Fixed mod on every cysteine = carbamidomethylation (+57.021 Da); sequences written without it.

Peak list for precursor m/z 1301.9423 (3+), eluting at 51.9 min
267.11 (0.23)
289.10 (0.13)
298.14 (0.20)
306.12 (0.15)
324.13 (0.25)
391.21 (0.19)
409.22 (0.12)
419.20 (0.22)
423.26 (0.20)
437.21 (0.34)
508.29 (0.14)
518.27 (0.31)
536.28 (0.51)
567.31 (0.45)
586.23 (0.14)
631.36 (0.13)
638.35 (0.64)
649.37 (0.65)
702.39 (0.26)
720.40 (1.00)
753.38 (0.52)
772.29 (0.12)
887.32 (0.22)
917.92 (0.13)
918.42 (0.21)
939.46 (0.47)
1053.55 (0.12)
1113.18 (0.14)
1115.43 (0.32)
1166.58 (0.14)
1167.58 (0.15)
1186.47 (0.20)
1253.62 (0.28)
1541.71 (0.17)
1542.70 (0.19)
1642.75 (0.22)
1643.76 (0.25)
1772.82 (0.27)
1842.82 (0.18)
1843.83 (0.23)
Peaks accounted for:
423.26,y(3) +YLK
567.31,y(5) +GS
638.35,y(6) +A
753.38,y(7) +D
939.46,y(8) +W
1166.58,y(10) +NL
1253.62,y(11) +S
1542.70,y(13) +CE
267.11,b(2) +EH
324.13,b(3) +G
437.21,b(4) +L
536.28,b(5) +V
649.37,b(6) +I
720.40,b(7) +A
917.92,b(17) 2+
306.12,b(3)-H2O
419.20,b(4)-H2O
518.27,b(5)-H2O
631.36,b(6)-H2O
702.39,b(7)-H2O
409.22,a(4)
508.29,a(5)
289.10,int. CQ
298.14,int. APE
586.23,int. PEACQ
918.42,b(17) 2+ isotope
1167.58,y(10) isotope
Peptide candidates: {"EHGLVIAPEACQGEDLDLLAETCESNLWDAGSYLK": 0.98}
Mods: only the fixed ones
Molecular formula: C168H259N43O60S2
Monoisotopic mass: 3902.7979 Da
Error: +1.8 ppm
Cleavages seen: 15 of 34
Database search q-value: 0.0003
Residues the ladder does not order: E1-H2, P8-D17, L18-T22, C23-E24, N26-L27, G31-S32, Y33-K35

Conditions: Proteolysis was carried out with trypsin. MS2 spectra: HCD, acquired on Q Exactive.